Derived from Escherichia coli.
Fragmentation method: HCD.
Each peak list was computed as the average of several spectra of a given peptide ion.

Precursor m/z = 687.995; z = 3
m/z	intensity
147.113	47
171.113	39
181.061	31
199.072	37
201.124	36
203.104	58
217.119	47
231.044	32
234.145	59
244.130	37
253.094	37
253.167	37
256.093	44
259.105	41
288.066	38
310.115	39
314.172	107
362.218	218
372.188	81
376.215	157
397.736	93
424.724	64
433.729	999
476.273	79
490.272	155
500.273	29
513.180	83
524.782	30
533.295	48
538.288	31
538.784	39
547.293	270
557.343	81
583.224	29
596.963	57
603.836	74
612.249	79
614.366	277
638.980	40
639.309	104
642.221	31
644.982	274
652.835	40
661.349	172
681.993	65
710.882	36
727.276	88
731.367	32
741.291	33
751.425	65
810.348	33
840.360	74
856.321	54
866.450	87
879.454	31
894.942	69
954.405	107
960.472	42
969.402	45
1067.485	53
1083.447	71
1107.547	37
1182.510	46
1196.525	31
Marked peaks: b8++ (433.73), b6 (614.37), b10++ (547.29), b12++ (661.35), b7++ (376.22), b9++ (490.27), b8 (866.45), b5 (557.34), b11++ (603.84), y7 (1083.45), b7 (751.43), parent-H2O+++ (681.99), b8-H2O++ (424.72), y2 (234.15), y5 (856.32), y2-NH3 (217.12), y1 (147.11), y6 (969.40), b12-NH3++ (652.84), internal GHD (310.12), b10-NH3++ (538.78), internal HD (253.09), b2-NH3 (253.17), b13++ (710.88), internal TV (201.12), y4 (741.29), y8 (1196.53), b10-H2O++ (538.29), y3 (642.22)
Top hit: IRSTVGHDLNLDVC(gsh)SK
Probability: 99%
Modifications: glutathionylation on C14
Calculated mass: 2060.9619 Da
Bonds covered: 11 of 15
From protein: Large ribosomal subunit protein bL31 (rpmE, P0A7M9)
Residues: 24-39